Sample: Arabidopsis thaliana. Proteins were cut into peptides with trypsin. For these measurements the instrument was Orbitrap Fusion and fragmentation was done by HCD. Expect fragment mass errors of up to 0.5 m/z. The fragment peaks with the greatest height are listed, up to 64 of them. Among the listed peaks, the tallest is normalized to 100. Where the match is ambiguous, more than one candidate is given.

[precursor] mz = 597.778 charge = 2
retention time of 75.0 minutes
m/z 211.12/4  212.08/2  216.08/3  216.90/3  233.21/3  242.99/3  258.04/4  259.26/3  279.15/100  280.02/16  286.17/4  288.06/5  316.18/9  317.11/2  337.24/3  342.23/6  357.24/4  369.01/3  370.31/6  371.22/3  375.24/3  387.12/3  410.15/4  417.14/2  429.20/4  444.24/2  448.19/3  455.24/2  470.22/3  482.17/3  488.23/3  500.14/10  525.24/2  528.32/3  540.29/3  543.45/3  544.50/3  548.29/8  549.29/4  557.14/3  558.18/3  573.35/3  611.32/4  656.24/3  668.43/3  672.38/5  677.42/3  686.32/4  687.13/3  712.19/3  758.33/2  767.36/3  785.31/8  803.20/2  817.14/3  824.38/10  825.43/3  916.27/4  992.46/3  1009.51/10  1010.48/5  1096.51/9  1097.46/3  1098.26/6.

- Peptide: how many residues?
  10 amino acid residues.

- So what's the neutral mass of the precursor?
  Take the m/z, subtract 1.00728, multiply what remains by 2, and you get 1193.541 Da.

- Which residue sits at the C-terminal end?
  Tyrosine, Y.

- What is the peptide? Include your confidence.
  WELAGEVMPY
Estimated confidence: confident, 99%
Alternatives: -

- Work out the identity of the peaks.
  279.15: y(2)+; 410.15: y(3)+; 316.18: b(2)+; 429.20: b(3)+; 500.14: b(4)+; 686.32: b(6)+; 785.31: b(7)+; 482.17: b(4)-H2O+; 767.36: b(7)-H2O+; 288.06: a(2)+

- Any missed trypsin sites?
  None were missed.